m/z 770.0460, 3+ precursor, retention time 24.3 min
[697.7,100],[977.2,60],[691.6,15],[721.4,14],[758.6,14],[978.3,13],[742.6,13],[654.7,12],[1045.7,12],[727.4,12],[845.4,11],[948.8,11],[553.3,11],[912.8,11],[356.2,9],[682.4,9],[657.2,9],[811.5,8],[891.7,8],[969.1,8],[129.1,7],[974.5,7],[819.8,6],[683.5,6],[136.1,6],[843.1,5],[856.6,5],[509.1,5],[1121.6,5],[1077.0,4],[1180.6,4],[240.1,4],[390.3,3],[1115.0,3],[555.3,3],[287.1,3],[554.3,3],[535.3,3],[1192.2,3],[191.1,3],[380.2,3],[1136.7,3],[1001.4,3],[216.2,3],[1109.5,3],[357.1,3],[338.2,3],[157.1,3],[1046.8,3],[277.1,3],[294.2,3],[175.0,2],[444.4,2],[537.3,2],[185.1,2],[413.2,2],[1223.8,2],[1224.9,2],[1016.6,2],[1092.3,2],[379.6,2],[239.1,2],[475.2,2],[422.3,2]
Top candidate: FAHGNAELHEWEERRDALK
Certainty: secure
Molecular formula: C101H150N32O31; Backbone bonds with an ion: 8 of 18; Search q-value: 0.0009; Protein match: Zinc finger CCCH domain-containing protein 7A (ZC3H7A, Q8IWR0); Protein positions: 923-941; Order not fixed by the main ion series: A6-E7, L8-W11, R14-K19
Marked peaks:
[697.7,100] [y17(3+)],[977.2,60] [y16(2+)],[691.6,15] [y17-H2O(3+)],[721.4,14] [y18(3+)],[758.6,14] [y6],[978.3,13] [?],[742.6,13] [?],[654.7,12] [?],[1045.7,12] [y17(2+)],[727.4,12] [b7],[845.4,11] [?],[948.8,11] [y15(2+)],[553.3,11] [?],[912.8,11] [?],[356.2,9] [b3],[682.4,9] [?],[657.2,9] [?],[811.5,8] [?],[891.7,8] [y14(2+)],[969.1,8] [?],[129.1,7] [?],[974.5,7] [?],[819.8,6] [?],[683.5,6] [?],[136.1,6] [?],[843.1,5] [?],[856.6,5] [?],[509.1,5] [?],[1121.6,5] [?],[1077.0,4] [?],[1180.6,4] [?],[240.1,4] [?],[390.3,3] [?],[1115.0,3] [?],[555.3,3] [?],[287.1,3] [?],[554.3,3] [?],[535.3,3] [?],[1192.2,3] [?],[191.1,3] [a2],[380.2,3] [?],[1136.7,3] [?],[1001.4,3] [?],[216.2,3] [?],[1109.5,3] [?],[357.1,3] [b3 isotope],[338.2,3] [b3-H2O],[157.1,3] [?],[1046.8,3] [?],[277.1,3] [?],[294.2,3] [?],[175.0,2] [?],[444.4,2] [?],[537.3,2] [?],[185.1,2] [?],[413.2,2] [b4],[1223.8,2] [?],[1224.9,2] [?],[1016.6,2] [y8],[1092.3,2] [?],[379.6,2] [?],[239.1,2] [?],[475.2,2] [?],[422.3,2] [?]

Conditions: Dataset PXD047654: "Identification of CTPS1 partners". The sample was taken from Homo sapiens. The study asks which proteins associate with the CTP synthetase CTPS1. GFP-tagged CTPS1 or GFP alone was stably expressed in CTPS1-knockout HEK293T cells and pulled down with anti-GFP beads for interactor identification by LC-MS/MS, with four independent samples per bait. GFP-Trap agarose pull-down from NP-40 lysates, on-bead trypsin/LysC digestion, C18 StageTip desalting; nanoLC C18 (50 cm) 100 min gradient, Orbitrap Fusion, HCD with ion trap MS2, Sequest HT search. Sample conditions: strain: HEK293T; material: cells; extract: GFP-Trap immunoprecipitate, on-bead tryptic digest. Enzyme used for proteolysis: trypsin. Fragment spectra were generated by HCD and measured on Orbitrap Fusion. Fragment masses are of low resolution, good to about 0.5 m/z.